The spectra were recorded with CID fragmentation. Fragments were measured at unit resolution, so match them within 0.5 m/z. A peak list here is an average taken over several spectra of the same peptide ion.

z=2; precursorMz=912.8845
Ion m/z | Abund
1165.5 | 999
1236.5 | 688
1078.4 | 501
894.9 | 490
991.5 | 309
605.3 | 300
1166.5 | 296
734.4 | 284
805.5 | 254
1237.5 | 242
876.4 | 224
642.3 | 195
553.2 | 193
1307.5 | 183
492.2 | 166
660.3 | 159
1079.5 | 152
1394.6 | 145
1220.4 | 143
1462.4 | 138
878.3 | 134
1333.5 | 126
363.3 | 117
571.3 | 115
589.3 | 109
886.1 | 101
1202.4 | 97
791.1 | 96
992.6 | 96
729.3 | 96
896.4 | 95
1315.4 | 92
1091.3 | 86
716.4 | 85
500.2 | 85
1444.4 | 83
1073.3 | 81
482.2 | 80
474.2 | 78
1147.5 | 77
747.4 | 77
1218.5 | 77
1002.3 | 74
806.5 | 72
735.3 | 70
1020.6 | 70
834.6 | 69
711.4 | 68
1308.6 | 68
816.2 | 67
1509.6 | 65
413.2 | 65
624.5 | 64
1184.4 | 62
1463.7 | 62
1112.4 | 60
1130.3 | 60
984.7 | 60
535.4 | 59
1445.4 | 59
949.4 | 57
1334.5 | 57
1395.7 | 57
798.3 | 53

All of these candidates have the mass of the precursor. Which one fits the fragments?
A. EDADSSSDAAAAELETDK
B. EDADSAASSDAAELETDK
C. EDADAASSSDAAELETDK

Chosen: B (EDADSAASSDAAELETDK). Counting the matched b and y ions gives 18 for A, 24 for B and 21 for C.

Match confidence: 0.99
Assignments: y3 = 363.3; y4 = 492.2; y5 = 605.3; y6 = 734.4; y7 = 805.5; y8 = 876.4; y9 = 991.5; y10 = 1078.4; y11 = 1165.5; y12 = 1236.5; y13 = 1307.5; y14 = 1394.6; y15 = 1509.6; y16++ = 791.1; b6 = 589.3; b7 = 660.3; b8 = 747.4; b10 = 949.4; b12 = 1091.3; b13 = 1220.4; b14 = 1333.5; b15 = 1462.4; y4-H2O = 474.2; y6-H2O = 716.4; y11-H2O = 1147.5; y12-H2O = 1218.5; b4-H2O = 413.2; b5-H2O = 500.2; b6-H2O = 571.3; b7-H2O = 642.3; b8-H2O = 729.3; b9-H2O = 816.2; b11-H2O = 1002.3; b12-H2O = 1073.3; b13-H2O = 1202.4; b14-H2O = 1315.4; b15-H2O = 1444.4; y6 M+1 = 735.3; y7 M+1 = 806.5; y9 M+1 = 992.6; y10 M+1 = 1079.5; y11 M+1 = 1166.5; y12 M+1 = 1237.5; y13 M+1 = 1308.6; b14 M+1 = 1334.5; y14 M+1 = 1395.7; b15-H2O M+1 = 1445.4